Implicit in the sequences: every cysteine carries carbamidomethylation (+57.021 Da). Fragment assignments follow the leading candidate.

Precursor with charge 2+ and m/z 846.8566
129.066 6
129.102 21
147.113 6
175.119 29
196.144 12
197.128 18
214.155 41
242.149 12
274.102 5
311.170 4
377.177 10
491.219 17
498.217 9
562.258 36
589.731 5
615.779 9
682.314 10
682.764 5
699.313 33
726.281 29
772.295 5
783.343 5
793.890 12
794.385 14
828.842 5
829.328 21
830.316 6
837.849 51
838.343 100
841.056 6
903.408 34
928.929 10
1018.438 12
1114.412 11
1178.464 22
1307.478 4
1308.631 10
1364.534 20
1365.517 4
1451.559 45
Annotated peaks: 175.119 y1 +R, 377.177 y3 +SD, 491.219 y4 +N, 562.258 y5 +A, 699.313 y6 +H, 903.408 y8 +GF, 1018.438 y9 +D, 1178.464 y10 +C, 589.731 y10 2+, 1364.534 y12 +GE, 682.764 y12 2+, 1451.559 y13 +S, 726.281 y13 2+, 242.149 b2 +QI, 311.170 b3-H2O, 498.217 b5-NH3, 772.295 b7-H2O, 1114.412 b10-NH3, 214.155 a2, 837.849 p-H2O 2+, 838.343 p-NH3 2+, 274.102 int. SGE
Proposed sequence: QISGECDGFHANSDR (confidence 99%)
Modifications: only the fixed ones
Molecular formula: C67H101N23O27S
Calculated monoisotopic mass: 1691.6958 Da
Precursor error: +1.7 ppm
Share of listed intensity explained: 75%
Observed mass: 1691.699 Da
Order not shown by the fragments: Q1-I2, G4-E5, G8-F9, S13-D14

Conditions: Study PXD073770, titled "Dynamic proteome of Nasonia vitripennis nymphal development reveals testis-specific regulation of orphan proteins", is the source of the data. The sample originates from Nasonia vitripennis. Digest: trypsin. Mass spectrometer: Q Exactive HF.